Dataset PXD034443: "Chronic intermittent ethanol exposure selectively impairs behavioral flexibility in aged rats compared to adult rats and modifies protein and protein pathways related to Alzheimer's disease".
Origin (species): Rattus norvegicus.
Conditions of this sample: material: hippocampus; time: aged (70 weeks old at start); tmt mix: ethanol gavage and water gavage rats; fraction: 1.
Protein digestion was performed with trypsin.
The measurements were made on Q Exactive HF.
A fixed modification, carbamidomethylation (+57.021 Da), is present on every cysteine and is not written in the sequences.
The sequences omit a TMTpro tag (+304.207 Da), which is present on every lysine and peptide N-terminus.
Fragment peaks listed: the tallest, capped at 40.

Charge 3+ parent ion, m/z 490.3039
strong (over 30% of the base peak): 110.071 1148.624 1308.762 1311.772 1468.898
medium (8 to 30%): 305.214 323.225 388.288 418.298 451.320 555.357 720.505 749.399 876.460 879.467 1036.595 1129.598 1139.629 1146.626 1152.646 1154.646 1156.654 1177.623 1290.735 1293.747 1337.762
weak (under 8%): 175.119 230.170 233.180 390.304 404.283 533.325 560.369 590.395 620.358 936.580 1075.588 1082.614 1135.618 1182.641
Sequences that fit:
1. VESEIRK, probability 0.90
Molecular formula: C52[13C]14H115N13[15N]4O19; Calculated mass: 1467.8906 Da; Precursor error: -0.5 ppm; Bond coverage: 5 of 6; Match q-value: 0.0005; Observed mass: 1467.890 Da
Annotation:
451.320  y1
720.505  y3
936.580  y5
404.283  b1
533.325  b2
620.358  b3
749.399  b4
590.395  y2-NH3
1468.898  precursor
305.214  intact tag